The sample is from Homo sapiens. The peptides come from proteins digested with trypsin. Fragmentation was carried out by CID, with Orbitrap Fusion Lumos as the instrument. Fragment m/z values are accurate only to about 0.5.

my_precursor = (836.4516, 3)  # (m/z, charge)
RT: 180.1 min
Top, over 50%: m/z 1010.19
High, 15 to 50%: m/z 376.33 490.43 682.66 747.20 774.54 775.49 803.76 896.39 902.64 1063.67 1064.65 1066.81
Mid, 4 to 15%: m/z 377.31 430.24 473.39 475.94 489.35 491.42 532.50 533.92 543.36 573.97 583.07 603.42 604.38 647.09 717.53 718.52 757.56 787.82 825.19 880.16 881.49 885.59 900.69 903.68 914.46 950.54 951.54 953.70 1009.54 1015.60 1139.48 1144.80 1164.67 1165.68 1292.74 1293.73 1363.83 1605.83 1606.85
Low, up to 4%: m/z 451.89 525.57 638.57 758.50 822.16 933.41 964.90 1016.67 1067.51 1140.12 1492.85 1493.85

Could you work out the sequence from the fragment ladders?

Precursor m/z 836.4516, charge 3+, neutral mass 2506.333 Da.

y-ion series, C-terminus onward, starting at 19.018 (water plus a proton):
y1 376.33: +357.31 = K(+229.16)
y2 490.43: +114.10 = N
y3 603.42: +112.99 = L/I
y4 717.53: +114.11 = N
y5 774.54: +57.01 = G
y6 902.64: +128.10 = Q
y7 1015.60: +112.96 = L/I
y8 1144.80: +129.20 = E
Between the last y ion and the whole peptide (MH+): 1362.54 = an open gap

b ladder, read from the N-terminal end, beginning with a proton (1.007):
b 950.54: +949.53 = an open gap
b 1063.67: +113.13 = L/I
b 1164.67: +101.00 = T
b 1292.74: +128.07 = Q
b 1363.83: +71.09 = A
b 1492.85: +129.02 = E
b 1605.83: +112.98 = L/I

Reading, N- to C-terminus: <gap 949.53>LTQAELQGNLNK[+229.1629] (unresolved stretches are given as masses). L stands for leucine or isoleucine, which have the same mass.

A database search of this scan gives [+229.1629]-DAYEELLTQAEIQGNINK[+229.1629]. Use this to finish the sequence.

[+229.1629]-DAYEEL weighs 949.460, for the gap of 949.53.
Peptide mass: 2506.332 Da (calculated).

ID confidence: 99%
Peak labels: 376.33 -> y1; 377.31 -> y1+i; 451.89 -> y6(2+); 473.39 -> y2-NH3; 490.43 -> y2; 491.42 -> y2+i; 532.50 -> b7(2+); 583.07 -> b8(2+); 603.42 -> y3; 604.38 -> y3+i; 647.09 -> b9(2+); 682.66 -> b10(2+); 717.53 -> y4; 718.52 -> y4+i; 747.20 -> b11(2+); 757.56 -> y5-NH3; 758.50 -> y5-NH3+i; 774.54 -> y5; 775.49 -> y5+i; 803.76 -> b12(2+); 885.59 -> y6-NH3; 896.39 -> b14(2+); 900.69 -> y14(2+); 902.64 -> y6; 903.68 -> y6+i; 950.54 -> b6; 1009.54 -> b16(2+); 1015.60 -> y7; 1016.67 -> y7+i; 1063.67 -> b7; 1064.65 -> b7+i; 1066.81 -> b17(2+); 1144.80 -> y8; 1164.67 -> b8; 1292.74 -> b9; 1363.83 -> b10; 1492.85 -> b11; 1493.85 -> b11+i; 1605.83 -> b12